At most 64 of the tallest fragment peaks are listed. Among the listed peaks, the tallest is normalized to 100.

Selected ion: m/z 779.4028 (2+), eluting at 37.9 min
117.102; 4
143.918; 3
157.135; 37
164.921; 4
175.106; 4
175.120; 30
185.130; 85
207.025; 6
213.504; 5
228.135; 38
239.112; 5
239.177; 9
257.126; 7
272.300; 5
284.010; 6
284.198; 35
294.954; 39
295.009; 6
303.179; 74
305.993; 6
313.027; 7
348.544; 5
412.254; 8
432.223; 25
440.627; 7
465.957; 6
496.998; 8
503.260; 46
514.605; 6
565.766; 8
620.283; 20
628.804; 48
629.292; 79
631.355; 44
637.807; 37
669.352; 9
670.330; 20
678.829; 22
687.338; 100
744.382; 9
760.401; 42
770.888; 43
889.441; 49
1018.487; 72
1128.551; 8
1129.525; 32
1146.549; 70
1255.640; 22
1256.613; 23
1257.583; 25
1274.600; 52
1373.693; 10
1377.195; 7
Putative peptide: ALVQQEEEKAEQR (confidence 99%)
Molecular formula: C64H108N20O25
Mass error: +7.4 ppm
Bond coverage: 11 of 12
Observed mass: 1556.791 Da
Residues whose order the peaks leave open: A1-L2
Assignments:
117.102; 4 = unknown
143.918; 3 = unknown
157.135; 37 = a2
164.921; 4 = unknown
175.106; 4 = unknown
175.120; 30 = y1
185.130; 85 = b2
207.025; 6 = unknown
213.504; 5 = unknown
228.135; 38 = int. VQ
239.112; 5 = unknown
239.177; 9 = unknown
257.126; 7 = int. QQ
272.300; 5 = unknown
284.010; 6 = unknown
284.198; 35 = b3
294.954; 39 = unknown
295.009; 6 = unknown
303.179; 74 = y2
305.993; 6 = unknown
313.027; 7 = unknown
348.544; 5 = unknown
412.254; 8 = b4
432.223; 25 = y3
440.627; 7 = unknown
465.957; 6 = unknown
496.998; 8 = unknown
503.260; 46 = y4
514.605; 6 = unknown
565.766; 8 = unknown
620.283; 20 = unknown
628.804; 48 = y10-H2O++
629.292; 79 = y10-NH3++
631.355; 44 = y5
637.807; 37 = y10++
669.352; 9 = unknown
670.330; 20 = unknown
678.829; 22 = y11-NH3++
687.338; 100 = y11++
744.382; 9 = unknown
760.401; 42 = y6
770.888; 43 = parent-NH3++
889.441; 49 = y7
1018.487; 72 = y8
1128.551; 8 = unknown
1129.525; 32 = y9-NH3
1146.549; 70 = y9
1255.640; 22 = unknown
1256.613; 23 = unknown
1257.583; 25 = y10-NH3
1274.600; 52 = y10
1373.693; 10 = unknown
1377.195; 7 = unknown

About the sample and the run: Material from Homo sapiens was analysed. The fragments were produced by HCD.